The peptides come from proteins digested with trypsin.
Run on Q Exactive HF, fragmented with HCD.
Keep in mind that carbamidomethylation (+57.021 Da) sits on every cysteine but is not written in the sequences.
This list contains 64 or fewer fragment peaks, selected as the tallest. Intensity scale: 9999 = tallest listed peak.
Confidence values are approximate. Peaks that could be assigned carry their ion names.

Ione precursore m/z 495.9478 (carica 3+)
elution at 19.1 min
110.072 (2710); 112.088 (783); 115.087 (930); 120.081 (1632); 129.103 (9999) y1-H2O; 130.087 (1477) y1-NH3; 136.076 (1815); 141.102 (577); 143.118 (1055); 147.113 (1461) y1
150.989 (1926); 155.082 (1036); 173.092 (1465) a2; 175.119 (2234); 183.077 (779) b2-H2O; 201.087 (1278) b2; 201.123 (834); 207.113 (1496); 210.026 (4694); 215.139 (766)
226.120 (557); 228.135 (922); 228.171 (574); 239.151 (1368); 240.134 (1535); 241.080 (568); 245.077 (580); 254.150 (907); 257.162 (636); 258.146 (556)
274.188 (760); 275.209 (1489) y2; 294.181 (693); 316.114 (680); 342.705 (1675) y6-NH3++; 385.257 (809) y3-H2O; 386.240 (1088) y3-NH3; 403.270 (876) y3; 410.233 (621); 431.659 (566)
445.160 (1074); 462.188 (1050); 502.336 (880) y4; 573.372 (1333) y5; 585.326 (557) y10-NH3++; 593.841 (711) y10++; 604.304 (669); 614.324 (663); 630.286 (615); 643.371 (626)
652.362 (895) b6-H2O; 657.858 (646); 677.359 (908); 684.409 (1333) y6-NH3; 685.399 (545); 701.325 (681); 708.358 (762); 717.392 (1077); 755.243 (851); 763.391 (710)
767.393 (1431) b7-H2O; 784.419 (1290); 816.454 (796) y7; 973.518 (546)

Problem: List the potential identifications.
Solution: EAVKLEDQAVQKK (firm)

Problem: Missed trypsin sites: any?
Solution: Missed after K4 and K12; count 2.

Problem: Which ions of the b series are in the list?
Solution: b2.

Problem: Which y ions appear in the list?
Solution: y1, y2, y3, y4, y5, y7 and y10.

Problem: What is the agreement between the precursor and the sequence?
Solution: The m/z should be 495.9472 in theory, so the error is +1.2 ppm.